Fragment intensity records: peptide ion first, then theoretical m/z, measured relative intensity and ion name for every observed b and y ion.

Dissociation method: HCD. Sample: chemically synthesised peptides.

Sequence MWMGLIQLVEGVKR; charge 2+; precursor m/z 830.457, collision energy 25
928.557  100 (y8)
318.127  80 (b2)
671.897  80 (y12(2+))
1041.641  80 (y9)
1211.747  60 (y11)
1342.787  60 (y12)
459.304  40 (y4)
588.346  40 (y5)
606.377  40 (y11(2+))
619.273  40 (b5)
687.415  40 (y6)
764.937  40 (y13(2+))
800.499  40 (y7)
732.357  20 (b6)

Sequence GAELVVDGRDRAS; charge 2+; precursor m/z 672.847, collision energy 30
331.172  100 (y6(2+))
661.338  43 (y6)
544.296  41 (y10(2+))
584.807  41 (b11(2+))
333.188  39 (y3)
371.193  36 (b4)
258.108  34 (b3)
470.261  28 (b5)
1012.506  22 (b10)
620.326  17 (b12(2+))
684.356  12 (b7)
129.066  10 (b2)
608.818  8 (y11(2+))
448.215  6 (y4)
569.329  6 (b6)
438.220  5 (y8(2+))
875.433  5 (y8)
388.686  4 (y7(2+))
487.754  4 (y9(2+))
776.365  4 (y7)
974.501  3 (y9)
177.087  2 (y2)
106.050  1 (y1)

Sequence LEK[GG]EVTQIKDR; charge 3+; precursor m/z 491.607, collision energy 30
615.844  100 (y9(2+))
680.365  48 (y10(2+))
175.119  41 (y1)
418.241  38 (y3)
760.431  33 (y6)
531.325  32 (y4)
243.134  29 (b2)
494.775  29 (y8(2+))
859.500  25 (y7)
659.383  23 (y5)
485.272  21 (b3)
380.719  19 (y6(2+))
290.146  14 (y2)
988.542  13 (y8)
430.253  11 (y7(2+))
713.383  10 (b5)
649.851  7 (b10(2+))
814.430  5 (b6)
266.166  4 (y4(2+))